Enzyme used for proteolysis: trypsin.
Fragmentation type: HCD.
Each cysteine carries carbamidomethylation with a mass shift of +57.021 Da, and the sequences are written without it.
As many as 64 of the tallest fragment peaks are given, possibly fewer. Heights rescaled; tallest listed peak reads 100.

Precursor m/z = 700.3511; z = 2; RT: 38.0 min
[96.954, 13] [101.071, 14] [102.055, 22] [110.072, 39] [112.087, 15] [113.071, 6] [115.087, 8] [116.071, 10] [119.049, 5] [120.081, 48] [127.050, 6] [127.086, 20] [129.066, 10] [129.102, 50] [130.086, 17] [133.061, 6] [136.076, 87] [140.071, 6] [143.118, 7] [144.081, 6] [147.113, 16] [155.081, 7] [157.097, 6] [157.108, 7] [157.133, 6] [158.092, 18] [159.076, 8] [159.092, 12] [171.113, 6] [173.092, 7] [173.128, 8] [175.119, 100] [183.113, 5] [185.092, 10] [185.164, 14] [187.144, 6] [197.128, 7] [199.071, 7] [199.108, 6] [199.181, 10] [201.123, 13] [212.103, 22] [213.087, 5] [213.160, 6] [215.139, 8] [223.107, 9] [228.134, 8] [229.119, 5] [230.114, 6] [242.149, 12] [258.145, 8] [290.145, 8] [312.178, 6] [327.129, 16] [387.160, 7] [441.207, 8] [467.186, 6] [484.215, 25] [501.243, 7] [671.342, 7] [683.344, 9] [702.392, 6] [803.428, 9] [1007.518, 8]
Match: AGYTGFTSGLVNGR
ID confidence: 35%
Alternative assignments: TPTCATHKGRDR [5%]
More than one sequence is compatible with the scan.
Measured neutral mass: 1398.688 Da
Marked peaks for the leading candidate: {"175.119": "y1", "136.076": "Y immonium", "120.081": "F immonium", "158.092": "y1-NH3", "112.087": "R-NH3 immonium", "101.071": "a2", "129.066": "b2", "803.428": "y8", "258.145": "internal-SGL", "1007.518": "y10", "157.108": "y1-H2O", "702.392": "y7"}